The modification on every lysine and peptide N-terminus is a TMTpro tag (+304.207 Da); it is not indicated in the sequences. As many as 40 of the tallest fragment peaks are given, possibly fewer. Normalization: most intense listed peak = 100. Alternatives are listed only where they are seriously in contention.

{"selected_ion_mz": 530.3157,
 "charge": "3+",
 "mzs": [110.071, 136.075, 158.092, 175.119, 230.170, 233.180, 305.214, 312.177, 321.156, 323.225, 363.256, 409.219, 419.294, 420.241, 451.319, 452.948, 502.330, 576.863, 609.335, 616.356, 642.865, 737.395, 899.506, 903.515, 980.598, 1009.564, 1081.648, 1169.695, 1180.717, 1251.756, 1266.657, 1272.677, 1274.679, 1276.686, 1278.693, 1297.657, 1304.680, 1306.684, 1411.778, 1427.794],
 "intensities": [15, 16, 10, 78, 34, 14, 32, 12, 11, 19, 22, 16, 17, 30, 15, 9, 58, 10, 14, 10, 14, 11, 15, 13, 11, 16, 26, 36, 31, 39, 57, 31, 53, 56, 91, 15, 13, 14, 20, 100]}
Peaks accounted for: 136.075 = imm. Y, 158.092 = y1-NH3, 175.119 = y1, 305.214 = tag ion, 321.156 = y2-NH3, 409.219 = y3, 420.241 = b1, 609.335 = y5, 737.395 = y6, 980.598 = b3, 1081.648 = b4, 1169.695 = y7, 1180.717 = b5, 1251.756 = b6
Suggested sequence: DKQTVAYR
Estimated confidence: firm
Modifications: only the fixed ones
Calculated mass: 1587.9230 Da
Precursor mass error: +1.4 ppm
Bonds covered: 7 of 7
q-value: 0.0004
Protein: Sialate O-acetylesterase (Siae, P70665)
Position in protein: 406-413
Species: Mus musculus

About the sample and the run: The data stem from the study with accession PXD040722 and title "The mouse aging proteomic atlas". Source species: Mus musculus. Proteolysis was carried out with trypsin. Data acquired on Orbitrap Fusion Lumos.